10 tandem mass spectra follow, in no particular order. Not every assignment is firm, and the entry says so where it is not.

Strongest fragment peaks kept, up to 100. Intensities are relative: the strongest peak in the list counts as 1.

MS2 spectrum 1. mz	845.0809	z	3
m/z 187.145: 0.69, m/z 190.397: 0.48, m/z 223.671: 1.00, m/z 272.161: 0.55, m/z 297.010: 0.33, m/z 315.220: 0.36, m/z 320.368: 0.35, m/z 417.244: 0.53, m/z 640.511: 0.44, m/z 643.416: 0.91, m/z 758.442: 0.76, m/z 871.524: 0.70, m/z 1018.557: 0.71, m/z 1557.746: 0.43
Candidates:
  TIGIASPEADDDNSEFLDLLLER: low, 60%
Neutral mass: 2532.221 Da
Assigned peaks:
- 643.42: y_5+
- 758.44: y_6+
- 871.52: y_7+
- 187.15: a_2+
- 272.16: b_3+
- 417.24: y_3+

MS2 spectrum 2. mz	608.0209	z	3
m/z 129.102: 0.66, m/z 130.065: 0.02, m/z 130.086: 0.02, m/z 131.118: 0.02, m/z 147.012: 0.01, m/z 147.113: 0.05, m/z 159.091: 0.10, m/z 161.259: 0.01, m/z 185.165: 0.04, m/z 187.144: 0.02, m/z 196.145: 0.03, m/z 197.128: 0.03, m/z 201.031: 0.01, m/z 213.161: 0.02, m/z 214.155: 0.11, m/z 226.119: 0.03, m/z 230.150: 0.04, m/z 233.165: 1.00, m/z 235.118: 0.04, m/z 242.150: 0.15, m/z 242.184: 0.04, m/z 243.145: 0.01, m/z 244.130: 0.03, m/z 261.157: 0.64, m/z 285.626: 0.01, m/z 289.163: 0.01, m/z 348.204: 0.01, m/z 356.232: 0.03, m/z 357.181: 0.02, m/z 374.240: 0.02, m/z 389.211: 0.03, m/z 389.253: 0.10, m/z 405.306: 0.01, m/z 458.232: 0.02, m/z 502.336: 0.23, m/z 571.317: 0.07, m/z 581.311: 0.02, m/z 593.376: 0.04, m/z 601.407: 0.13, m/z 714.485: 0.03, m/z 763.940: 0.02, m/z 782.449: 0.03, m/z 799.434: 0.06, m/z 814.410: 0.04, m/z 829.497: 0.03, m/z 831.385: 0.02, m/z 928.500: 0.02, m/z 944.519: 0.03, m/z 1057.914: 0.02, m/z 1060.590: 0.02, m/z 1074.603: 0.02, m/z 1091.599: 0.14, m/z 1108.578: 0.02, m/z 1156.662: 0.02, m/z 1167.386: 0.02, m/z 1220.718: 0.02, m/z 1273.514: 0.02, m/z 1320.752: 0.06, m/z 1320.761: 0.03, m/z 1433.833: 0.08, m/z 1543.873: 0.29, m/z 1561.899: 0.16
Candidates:
  FLQLTKFDDLVLKNK: high, 99%
Elemental formula: C86H140N20O23
Calculated monoisotopic mass: 1821.0400 Da
Precursor mass error: +0.5 ppm
Species: Nitrososphaera viennensis
Neutral mass: 1821.041 Da
Assigned peaks:
- 233.17: a_2+
- 129.10: y_1-H2O+
- 261.16: b_2+
- 1543.87: b_13-H2O+
- 502.34: y_4+
- 1561.90: b_13+
- 242.15: int. LQ
- 1091.60: y_9+
- 601.41: y_5+
- 214.16: int. LQ-CO
- 389.25: y_3+
- 1433.83: y_12+
- 1320.75: y_11+
- 147.11: y_1+
- 230.15: int. TK
- 242.18: int. LK
- 185.17: int. LV-CO
- 389.21: b_3+
- 714.49: y_6+
- 244.13: y_2-NH3+
- 356.23: int. LKN
- 213.16: int. LV
- 130.09: y_1-NH3+
- 1108.58: b_9+
- 1074.60: y_9-NH3+
- 243.15: b_2-H2O+

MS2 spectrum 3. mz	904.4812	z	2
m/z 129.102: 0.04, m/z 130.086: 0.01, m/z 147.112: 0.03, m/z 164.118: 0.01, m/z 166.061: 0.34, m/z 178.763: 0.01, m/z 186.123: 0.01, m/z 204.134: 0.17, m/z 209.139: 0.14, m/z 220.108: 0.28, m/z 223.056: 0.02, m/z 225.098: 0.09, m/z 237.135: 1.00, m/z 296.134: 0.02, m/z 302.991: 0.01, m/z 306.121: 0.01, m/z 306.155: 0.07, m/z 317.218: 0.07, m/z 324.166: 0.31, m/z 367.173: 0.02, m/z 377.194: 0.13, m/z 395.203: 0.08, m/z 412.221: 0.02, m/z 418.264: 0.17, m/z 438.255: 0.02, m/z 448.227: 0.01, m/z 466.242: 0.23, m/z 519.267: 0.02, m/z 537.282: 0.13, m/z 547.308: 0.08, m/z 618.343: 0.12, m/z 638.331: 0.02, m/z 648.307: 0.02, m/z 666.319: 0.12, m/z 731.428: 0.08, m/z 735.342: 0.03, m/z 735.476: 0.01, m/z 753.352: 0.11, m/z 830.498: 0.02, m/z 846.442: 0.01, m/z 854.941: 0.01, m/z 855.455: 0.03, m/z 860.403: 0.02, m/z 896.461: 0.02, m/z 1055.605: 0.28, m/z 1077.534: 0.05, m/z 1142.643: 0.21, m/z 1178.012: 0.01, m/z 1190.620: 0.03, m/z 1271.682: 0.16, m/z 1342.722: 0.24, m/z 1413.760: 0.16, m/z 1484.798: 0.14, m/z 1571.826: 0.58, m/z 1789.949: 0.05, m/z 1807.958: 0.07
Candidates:
  VHSAAAESPQVLAETLGK: high, 99%
Elemental formula: C78H130N22O27
Calculated monoisotopic mass: 1806.9476 Da
Precursor mass error: +0.1 ppm
Species: Nitrososphaera viennensis
Neutral mass: 1806.948 Da
Assigned peaks:
- 237.14: b_2+
- 1571.83: y_16+
- 324.17: b_3+
- 1055.61: y_10+
- 1342.72: y_13+
- 466.24: b_5+
- 1142.64: y_11+
- 418.26: y_4+
- 204.13: y_2+
- 1413.76: y_14+
- 1271.68: y_12+
- 209.14: a_2+
- 1484.80: y_15+
- 537.28: b_6+
- 377.19: b_4-H2O+
- 666.32: b_7+
- 618.34: y_6+
- 753.35: b_8+
- 225.10: int. HS
- 395.20: b_4+
- 731.43: y_7+
- 547.31: y_5+
- 306.16: b_3-H2O+
- 1807.96: precursor+
- 317.22: y_3+
- 1077.53: b_11+
- 129.10: y_1-H2O+
- 1190.62: b_12+
- 735.34: b_8-H2O+
- 147.11: y_1+
- 296.13: int. HSA
- 367.17: int. HSAA
- 648.31: b_7-H2O+
- 519.27: b_6-H2O+
- 830.50: y_8+
- 412.22: int. SPQV
- 854.94: y_17++
- 448.23: b_5-H2O+
- 130.09: y_1-NH3+
- 846.44: y_17-NH3++
- 186.12: y_2-H2O+

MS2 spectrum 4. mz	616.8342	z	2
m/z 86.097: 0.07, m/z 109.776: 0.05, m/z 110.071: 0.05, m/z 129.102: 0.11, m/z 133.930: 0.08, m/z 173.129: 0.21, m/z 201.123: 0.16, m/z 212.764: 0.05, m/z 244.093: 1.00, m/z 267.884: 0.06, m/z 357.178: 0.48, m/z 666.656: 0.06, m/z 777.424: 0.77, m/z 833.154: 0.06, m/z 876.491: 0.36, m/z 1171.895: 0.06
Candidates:
  DQIVPTEFRK: fairly high, 90%
Elemental formula: C55H89N15O17
Calculated monoisotopic mass: 1231.6561 Da
Precursor mass error: -1.8 ppm
Species: Nitrososphaera viennensis
Neutral mass: 1231.654 Da
Assigned peaks:
- 244.09: b_2+
- 777.42: y_6+
- 357.18: b_3+
- 876.49: y_7+
- 129.10: y_1-H2O+
- 86.10: imm(L/I)

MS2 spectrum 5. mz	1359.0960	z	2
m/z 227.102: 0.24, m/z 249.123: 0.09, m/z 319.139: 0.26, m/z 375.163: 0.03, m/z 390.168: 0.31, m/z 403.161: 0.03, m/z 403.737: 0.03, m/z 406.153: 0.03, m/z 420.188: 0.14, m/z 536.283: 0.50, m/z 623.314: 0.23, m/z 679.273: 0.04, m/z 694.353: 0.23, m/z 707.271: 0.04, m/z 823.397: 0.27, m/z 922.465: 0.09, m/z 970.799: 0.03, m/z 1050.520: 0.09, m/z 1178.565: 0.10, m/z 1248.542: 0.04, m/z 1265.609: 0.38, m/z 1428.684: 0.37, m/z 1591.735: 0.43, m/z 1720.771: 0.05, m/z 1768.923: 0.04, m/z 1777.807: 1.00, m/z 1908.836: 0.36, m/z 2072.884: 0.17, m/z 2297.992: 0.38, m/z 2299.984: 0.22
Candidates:
  GNFTPEYMGEYYSQQVEASPYTR: high, 99%
Elemental formula: C121H169N29O41S
Calculated monoisotopic mass: 2716.1751 Da
Precursor mass error: +0.8 ppm
Species: Nitrososphaera viennensis
Neutral mass: 2716.177 Da
Assigned peaks:
- 1777.81: y_15+
- 536.28: y_4+
- 1591.74: y_13+
- 1265.61: y_11+
- 2297.99: y_19+
- 1428.68: y_12+
- 1908.84: y_16+
- 390.17: int. PEY
- 823.40: y_7+
- 319.14: b_3+
- 227.10: int. PE
- 623.31: y_5+
- 694.35: y_6+
- 420.19: b_4+
- 1178.57: y_10+
- 1050.52: y_9+
- 249.12: int. FT
- 922.47: y_8+
- 1720.77: y_14+
- 707.27: int. PEYMGE
- 403.16: b_4-NH3+

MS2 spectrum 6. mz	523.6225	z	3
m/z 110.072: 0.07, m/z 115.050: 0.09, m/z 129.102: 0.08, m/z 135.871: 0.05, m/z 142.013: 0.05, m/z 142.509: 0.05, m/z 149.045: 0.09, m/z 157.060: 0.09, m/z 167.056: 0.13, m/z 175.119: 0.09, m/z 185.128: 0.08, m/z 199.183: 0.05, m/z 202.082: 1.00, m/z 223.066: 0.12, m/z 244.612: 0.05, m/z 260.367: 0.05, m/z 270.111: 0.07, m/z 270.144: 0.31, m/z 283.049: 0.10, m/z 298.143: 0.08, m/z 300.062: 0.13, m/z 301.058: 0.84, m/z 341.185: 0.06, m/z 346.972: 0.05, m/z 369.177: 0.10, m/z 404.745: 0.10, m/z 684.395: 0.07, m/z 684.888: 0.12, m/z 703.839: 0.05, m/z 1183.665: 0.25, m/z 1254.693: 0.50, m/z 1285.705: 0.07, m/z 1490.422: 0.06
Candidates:
  SNIAIFDTFKTRR: fairly high, 90%
Elemental formula: C70H113N21O20
Calculated monoisotopic mass: 1567.8471 Da
Precursor mass error: -0.9 ppm
Species: Nitrososphaera viennensis
Neutral mass: 1567.846 Da
Assigned peaks:
- 202.08: b_2+
- 1254.69: y_10+
- 1183.67: y_9+
- 404.75: y_6++
- 369.18: b_4-NH3+
- 175.12: y_1+
- 298.14: b_3-NH3+
- 185.13: int. IA
- 684.40: y_11++

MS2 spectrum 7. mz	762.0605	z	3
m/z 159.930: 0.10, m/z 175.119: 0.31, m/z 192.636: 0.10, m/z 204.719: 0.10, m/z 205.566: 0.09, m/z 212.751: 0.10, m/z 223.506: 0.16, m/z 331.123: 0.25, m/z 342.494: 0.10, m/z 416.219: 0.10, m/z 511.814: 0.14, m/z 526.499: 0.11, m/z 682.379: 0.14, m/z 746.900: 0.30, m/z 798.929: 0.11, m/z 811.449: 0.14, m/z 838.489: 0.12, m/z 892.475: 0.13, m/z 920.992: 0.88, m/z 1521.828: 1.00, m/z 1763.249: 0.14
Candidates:
  GASDLGYKEEPDAILVTHGRR: fairly high, 90%
Elemental formula: C98H158N30O33
Calculated monoisotopic mass: 2283.1608 Da
Precursor mass error: -0.5 ppm
Species: Nitrososphaera viennensis
Neutral mass: 2283.160 Da
Assigned peaks:
- 920.99: y_16++
- 175.12: y_1+
- 746.90: y_13++
- 331.12: b_4+
- 511.81: y_9++
- 682.38: y_12++
- 892.48: y_15++
- 838.49: y_7+

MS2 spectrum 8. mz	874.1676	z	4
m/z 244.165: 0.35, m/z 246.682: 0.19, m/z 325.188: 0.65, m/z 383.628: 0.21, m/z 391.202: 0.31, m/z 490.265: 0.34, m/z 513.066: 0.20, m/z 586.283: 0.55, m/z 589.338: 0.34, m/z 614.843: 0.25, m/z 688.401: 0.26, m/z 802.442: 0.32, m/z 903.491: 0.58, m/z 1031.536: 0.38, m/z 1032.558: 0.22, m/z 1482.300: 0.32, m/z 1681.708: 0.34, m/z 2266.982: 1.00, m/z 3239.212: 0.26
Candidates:
  SHDTAHQTSDANDSTIKVDDGAPVQTNVVVM[Oxidation]PK: fairly high, 90%
Elemental formula: C144H233N43O56S
Calculated monoisotopic mass: 3492.6427 Da
Precursor mass error: -0.4 ppm
Species: Nitrososphaera viennensis
Neutral mass: 3492.641 Da
Assigned peaks:
- 2266.98: b_22+
- 325.19: int. PVQ
- 903.49: y_8+
- 1031.54: y_9+
- 244.17: y_2+
- 1681.71: b_16+
- 490.27: y_4+
- 589.34: y_5+
- 802.44: y_7+
- 391.20: y_3+
- 688.40: y_6+

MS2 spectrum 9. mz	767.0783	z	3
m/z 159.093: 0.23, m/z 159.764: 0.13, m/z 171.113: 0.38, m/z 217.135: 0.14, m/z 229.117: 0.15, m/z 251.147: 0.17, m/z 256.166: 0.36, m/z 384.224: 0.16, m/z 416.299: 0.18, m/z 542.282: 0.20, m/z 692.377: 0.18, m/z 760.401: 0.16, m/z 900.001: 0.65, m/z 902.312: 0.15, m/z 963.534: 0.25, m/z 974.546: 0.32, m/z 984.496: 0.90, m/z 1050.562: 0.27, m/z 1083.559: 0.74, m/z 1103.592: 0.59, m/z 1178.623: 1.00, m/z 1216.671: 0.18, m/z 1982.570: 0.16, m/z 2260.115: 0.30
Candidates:
  RLHDGLYEVIEGSLWDRIK: fairly high, 90%
Elemental formula: C104H163N29O30
Calculated monoisotopic mass: 2298.2121 Da
Precursor mass error: +0.4 ppm
Species: Nitrososphaera viennensis
Neutral mass: 2298.213 Da
Assigned peaks:
- 1178.62: b_10-H2O+
- 984.50: b_8+
- 1083.56: b_9+
- 1103.59: y_9+
- 171.11: int. GL
- 974.55: y_8+
- 159.09: imm(W)
- 542.28: b_9++
- 692.38: b_6+
- 416.30: y_3+
- 1216.67: y_10+
- 229.12: int. EV

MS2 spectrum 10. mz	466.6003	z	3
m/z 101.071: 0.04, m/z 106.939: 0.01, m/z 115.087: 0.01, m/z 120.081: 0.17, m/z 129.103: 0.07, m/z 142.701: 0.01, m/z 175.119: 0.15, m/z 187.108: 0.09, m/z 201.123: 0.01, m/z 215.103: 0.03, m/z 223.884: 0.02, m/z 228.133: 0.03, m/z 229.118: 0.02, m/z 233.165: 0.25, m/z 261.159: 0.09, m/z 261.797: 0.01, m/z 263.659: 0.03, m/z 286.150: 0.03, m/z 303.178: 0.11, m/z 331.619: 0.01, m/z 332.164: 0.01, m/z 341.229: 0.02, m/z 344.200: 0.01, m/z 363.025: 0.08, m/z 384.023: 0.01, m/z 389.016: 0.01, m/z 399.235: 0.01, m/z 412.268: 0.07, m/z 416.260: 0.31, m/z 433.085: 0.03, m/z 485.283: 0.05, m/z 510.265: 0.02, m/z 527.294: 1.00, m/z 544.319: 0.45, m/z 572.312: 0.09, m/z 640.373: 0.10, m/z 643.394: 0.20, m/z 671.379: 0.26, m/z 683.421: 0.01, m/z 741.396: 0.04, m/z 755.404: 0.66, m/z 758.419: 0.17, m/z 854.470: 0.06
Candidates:
  RLAADIDVQLQR: high, 99%
Elemental formula: C59H104N20O19
Calculated monoisotopic mass: 1396.7787 Da
Precursor mass error: +0.3 ppm
Species: Nitrososphaera viennensis
Neutral mass: 1396.779 Da
Assigned peaks:
- 527.29: b_5+
- 755.40: b_7+
- 544.32: y_4+
- 416.26: y_3+
- 643.39: y_5+
- 758.42: y_6+
- 175.12: y_1+
- 303.18: y_2+
- 640.37: b_6+
- 187.11: int. DV-CO
- 412.27: b_4+
- 854.47: b_8+
- 101.07: imm(Q)
- 741.40: y_6-NH3+
- 286.15: y_2-NH3+
- 228.13: int. VQ
- 215.10: int. DV
- 341.23: b_3+
- 229.12: int. DI
- 510.27: b_5-NH3+
- 201.12: int. DI-CO
- 399.24: y_3-NH3+

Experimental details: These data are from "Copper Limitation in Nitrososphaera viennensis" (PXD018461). Sample: Nitrososphaera viennensis EN76. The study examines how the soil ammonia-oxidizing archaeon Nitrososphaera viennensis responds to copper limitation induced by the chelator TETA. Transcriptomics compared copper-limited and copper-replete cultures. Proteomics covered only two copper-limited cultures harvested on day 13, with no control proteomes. Digestion protease: trypsin. Which instrument? Q Exactive Plus. Fragments with a clear isotope pattern were recalculated as singly charged ions.